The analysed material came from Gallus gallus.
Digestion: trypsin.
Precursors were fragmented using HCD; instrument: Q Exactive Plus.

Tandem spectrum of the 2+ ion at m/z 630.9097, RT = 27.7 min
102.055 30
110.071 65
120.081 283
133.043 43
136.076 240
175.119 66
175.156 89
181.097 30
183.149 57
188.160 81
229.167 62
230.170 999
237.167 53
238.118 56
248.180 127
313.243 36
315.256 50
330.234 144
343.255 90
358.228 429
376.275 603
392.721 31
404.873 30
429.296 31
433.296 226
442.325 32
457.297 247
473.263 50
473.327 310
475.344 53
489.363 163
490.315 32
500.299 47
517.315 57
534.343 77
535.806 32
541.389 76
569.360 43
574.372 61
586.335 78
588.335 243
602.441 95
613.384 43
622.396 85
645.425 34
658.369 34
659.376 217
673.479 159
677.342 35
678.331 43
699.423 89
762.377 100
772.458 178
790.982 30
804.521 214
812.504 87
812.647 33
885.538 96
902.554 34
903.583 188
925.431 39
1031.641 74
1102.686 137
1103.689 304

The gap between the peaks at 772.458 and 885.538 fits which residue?
Here the gap is 113.080, a match for leucine or isoleucine (L/I) with its residue mass of 113.084.

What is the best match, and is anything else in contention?
[TMT6plex]-QVMALLK[TMT6plex], probability 99%

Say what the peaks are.
cleaved tag 230.170, y1 376.275, b1 358.228, b2 457.297, b3 588.335, b4 659.376, y5 804.521, y6 903.583, b5 772.458, y2 489.363, y4 673.479, a1 330.234, b6 885.538, y3 602.441, parent-NH3++ 622.396, a2 429.296

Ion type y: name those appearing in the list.
y1, y2, y3, y4, y5 and y6.

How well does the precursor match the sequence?
Taking 630.9093 as the calculated m/z, the error equals +0.6 ppm.

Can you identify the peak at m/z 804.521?
m/z 804.521 is y5: the last 5 residues (MALLK), charge 1+.